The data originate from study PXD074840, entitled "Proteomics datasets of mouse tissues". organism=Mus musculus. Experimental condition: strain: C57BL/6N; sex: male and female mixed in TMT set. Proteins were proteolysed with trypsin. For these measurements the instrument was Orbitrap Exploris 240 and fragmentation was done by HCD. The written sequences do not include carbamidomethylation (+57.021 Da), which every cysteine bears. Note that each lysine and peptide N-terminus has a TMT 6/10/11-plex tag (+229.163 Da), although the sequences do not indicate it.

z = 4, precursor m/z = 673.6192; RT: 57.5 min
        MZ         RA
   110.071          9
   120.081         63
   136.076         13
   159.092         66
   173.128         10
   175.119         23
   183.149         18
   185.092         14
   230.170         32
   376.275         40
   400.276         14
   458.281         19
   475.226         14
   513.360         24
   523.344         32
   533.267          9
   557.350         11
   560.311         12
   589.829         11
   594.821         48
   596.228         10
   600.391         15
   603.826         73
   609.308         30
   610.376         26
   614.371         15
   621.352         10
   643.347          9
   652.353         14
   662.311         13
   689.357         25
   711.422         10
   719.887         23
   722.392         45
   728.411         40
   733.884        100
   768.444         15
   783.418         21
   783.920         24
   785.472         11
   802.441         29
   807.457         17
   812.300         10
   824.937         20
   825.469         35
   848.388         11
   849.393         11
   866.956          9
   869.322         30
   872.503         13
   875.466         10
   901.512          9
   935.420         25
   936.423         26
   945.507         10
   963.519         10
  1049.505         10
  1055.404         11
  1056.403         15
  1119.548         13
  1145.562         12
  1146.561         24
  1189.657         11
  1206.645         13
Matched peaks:
| m/z | ion |
|---|---|
| 376.275 | y1 +K |
| 523.344 | y2 +F |
| 610.376 | y3 +S |
| 711.422 | y4 +T |
| 768.444 | y5 +G |
| 825.469 | y6 +G |
| 560.311 | b8++ |
| 1206.645 | b9 +S |
| 603.826 | b9++ |
| 652.353 | b10++ +P |
| 733.884 | b11++ +Y |
| 783.418 | b12++ +V |
| 807.457 | y6-H2O |
| 594.821 | b9-H2O++ |
| 643.347 | b10-H2O++ |
| 824.937 | b13-H2O++ |
| 875.466 | b14-H2O++ |
| 185.092 | int PS |
| 120.081 | immonium F |
| 136.076 | immonium Y |
| 230.170 | whole tag |
| 783.920 | b12++ M+1 |
Call: FRPSFPASSPYVTTVGGTSFK
Chance of being right: 0.99
Lower-ranked matches: none close
Mods: only the fixed ones
Calculated mass: 2690.4474 Da
Matched intensity: 46%
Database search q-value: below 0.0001
Probable second peptide in the scan: GLLSQGSPLSWEETQR/3 at m/z 673.02, with y1 175.119, b2 400.276, b3 513.360, y4 533.267, b4 600.391, y5 662.311, b6 785.472, y6 848.388, b7 872.503, y7 935.420, y9 1145.562